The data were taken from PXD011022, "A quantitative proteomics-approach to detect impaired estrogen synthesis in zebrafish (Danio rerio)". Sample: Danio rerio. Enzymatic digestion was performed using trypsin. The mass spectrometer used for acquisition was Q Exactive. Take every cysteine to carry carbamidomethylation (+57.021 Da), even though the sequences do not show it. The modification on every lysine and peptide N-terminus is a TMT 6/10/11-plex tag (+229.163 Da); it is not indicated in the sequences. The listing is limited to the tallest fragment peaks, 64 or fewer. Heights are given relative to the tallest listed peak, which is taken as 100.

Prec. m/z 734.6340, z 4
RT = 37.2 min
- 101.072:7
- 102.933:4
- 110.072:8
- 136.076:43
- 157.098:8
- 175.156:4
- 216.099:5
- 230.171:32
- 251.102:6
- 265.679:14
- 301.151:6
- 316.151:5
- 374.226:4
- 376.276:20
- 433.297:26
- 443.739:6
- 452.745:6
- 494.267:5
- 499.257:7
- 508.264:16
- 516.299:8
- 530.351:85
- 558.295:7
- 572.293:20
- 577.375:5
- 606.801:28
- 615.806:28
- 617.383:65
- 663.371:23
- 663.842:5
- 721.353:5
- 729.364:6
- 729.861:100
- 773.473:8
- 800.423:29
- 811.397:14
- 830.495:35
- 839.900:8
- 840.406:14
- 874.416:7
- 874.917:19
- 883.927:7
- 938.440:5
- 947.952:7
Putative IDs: {"QGTFHSQQSLDYGSQLVGGVSPGK": "confident"}
PTMs: only the fixed ones
Chemical formula: C123[13C]8H205N33[15N]2O41
Calculated monoisotopic mass: 2934.5241 Da
Matched intensity: 91%
Backbone bonds with an ion: 15 of 23
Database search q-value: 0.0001
From protein: Succinate--CoA ligase [ADP/GDP-forming] subunit alpha, mitochondrial (suclg1, Q66I58)
Organism: Danio rerio
Observed mass: 2934.507 Da
Fragment annotation:
b11++: 729.861
y3: 530.351
y4: 617.383
immonium Y: 136.076
y7: 830.495
intact tag: 230.171
b5: 800.423
b9-H2O++: 606.801
b9++: 615.806
y2: 433.297
b4: 663.371
y1: 376.276
b8++: 572.293
b14-NH3++: 874.917
b7++: 508.264
b12++: 811.397
b13++ isotope: 840.406
y3++: 265.679
b3: 516.299
y6: 773.473
immonium H: 110.072
b13++: 839.900
VG internal: 157.098
b7-H2O++: 499.257
immonium Q: 101.072
b14-H2O++: 874.416
GGVS internal: 301.151
b11-NH3++: 721.353
SQ internal: 216.099
b10-NH3++: 663.842
b15-H2O++: 938.440
SLD internal: 316.151